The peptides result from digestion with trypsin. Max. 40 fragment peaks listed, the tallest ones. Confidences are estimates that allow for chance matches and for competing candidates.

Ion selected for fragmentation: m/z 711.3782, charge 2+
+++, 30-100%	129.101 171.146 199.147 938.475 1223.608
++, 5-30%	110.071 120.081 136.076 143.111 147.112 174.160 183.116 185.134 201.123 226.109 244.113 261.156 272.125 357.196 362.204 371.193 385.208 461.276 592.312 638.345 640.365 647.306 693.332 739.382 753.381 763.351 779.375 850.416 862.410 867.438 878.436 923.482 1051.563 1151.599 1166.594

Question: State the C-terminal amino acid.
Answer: Lysine [K].

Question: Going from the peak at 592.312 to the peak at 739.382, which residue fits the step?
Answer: A gap of 147.070 fits phenylalanine (F), residue mass 147.068.

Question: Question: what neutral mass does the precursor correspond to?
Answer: That works out to 1420.742 Da: (m/z − 1.00728) × 2.

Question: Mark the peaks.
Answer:
- 120.081: imm(F)
- 129.101: y_1-H2O
- 147.112: y_1
- 199.147: b_2
- 201.123: VT internal
- 261.156: y_2
- 272.125: VGD internal
- 362.204: y_3
- 371.193: b_4
- 385.208: VGDL internal
- 461.276: y_4
- 592.312: y_5
- 739.382: y_6
- 850.416: y_7-NH3
- 867.438: y_7
- 938.475: y_8
- 1051.563: y_9
- 1166.594: y_10
- 1223.608: y_11

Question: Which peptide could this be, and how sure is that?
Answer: {"VVGDLAQFMVTNK": 0.99}

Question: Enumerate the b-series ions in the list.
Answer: b2 and b4.

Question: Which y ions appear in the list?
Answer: y1, y2, y3, y4, y5, y6, y7, y8, y9, y10 and y11.